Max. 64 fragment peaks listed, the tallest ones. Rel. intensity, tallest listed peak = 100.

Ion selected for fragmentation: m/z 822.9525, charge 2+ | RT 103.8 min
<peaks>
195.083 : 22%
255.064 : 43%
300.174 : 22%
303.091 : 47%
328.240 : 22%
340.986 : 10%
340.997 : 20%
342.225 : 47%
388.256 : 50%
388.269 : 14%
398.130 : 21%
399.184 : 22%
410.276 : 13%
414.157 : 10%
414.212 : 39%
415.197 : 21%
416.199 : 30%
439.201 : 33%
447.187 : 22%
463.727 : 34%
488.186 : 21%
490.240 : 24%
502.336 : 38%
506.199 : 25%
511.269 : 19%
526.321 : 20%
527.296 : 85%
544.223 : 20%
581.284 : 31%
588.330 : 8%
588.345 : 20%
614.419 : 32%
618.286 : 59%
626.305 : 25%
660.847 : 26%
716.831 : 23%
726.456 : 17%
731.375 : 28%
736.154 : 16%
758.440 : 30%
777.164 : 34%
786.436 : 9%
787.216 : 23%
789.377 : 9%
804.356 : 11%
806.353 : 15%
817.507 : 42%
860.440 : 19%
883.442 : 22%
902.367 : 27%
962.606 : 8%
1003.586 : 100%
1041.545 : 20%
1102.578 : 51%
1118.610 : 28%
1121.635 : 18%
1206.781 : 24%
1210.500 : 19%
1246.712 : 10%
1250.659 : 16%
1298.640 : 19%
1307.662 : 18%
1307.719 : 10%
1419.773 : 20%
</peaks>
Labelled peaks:
- y4, 388.256
- y6, 614.419
- y9, 1003.586
- y10, 1118.610
- b4, 527.296
Proposed peptide: LNIWDPYEILGIAK [85%]
Modifications: none | Precursor mass error: -1.1 ppm | Explained intensity: 18% | Backbone bonds with an ion: 4 of 13 | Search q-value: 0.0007 | Protein: Translocation protein sec63 (sec63, Q9HGN7) | Residues: 94-107 | Taxon: Schizosaccharomyces pombe | Measured neutral mass: 1643.890 Da | Residues the ladder does not order: L1-W4, P6-E8, G11-K14

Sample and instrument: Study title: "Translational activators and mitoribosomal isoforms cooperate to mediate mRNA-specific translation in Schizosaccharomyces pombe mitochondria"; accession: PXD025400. The sample was taken from Schizosaccharomyces pombe 927. Recorded for this sample: material: mitochondria; extract: anti-cMyc immunoprecipitate. The protease used was trypsin. Measurements were performed with timsTOF Pro as the instrument.